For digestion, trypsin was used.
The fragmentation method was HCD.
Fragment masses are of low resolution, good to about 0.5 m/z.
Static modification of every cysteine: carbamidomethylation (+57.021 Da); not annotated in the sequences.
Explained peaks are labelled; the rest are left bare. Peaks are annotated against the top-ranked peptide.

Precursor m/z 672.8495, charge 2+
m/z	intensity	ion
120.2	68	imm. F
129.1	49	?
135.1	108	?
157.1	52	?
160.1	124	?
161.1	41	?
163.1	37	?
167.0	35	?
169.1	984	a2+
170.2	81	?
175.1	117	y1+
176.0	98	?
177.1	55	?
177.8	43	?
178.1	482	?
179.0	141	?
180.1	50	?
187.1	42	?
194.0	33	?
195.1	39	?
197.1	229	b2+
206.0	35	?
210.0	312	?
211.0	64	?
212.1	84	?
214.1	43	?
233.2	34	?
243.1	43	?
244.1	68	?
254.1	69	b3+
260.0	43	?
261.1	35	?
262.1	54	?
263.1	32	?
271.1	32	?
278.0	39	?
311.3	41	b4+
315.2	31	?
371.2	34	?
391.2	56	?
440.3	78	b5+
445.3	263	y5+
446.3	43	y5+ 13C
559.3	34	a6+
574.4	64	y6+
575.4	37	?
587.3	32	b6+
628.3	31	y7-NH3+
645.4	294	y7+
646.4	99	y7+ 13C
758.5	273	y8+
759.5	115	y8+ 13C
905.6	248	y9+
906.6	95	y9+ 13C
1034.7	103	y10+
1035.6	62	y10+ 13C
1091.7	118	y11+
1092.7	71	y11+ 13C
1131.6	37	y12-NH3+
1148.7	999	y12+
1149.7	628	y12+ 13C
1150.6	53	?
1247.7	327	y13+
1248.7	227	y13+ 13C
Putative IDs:
#1 PVGGEFLAEGGGVR | 99%
Modifications: none
Elemental formula: C59H93N17O19
Calculated monoisotopic mass: 1343.6834 Da
Precursor mass error: +0.8 ppm
Matched intensity: 69%
Bond coverage: 10 of 13
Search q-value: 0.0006
Measured neutral mass: 1343.684 Da
Termini: one end was not made by the enzyme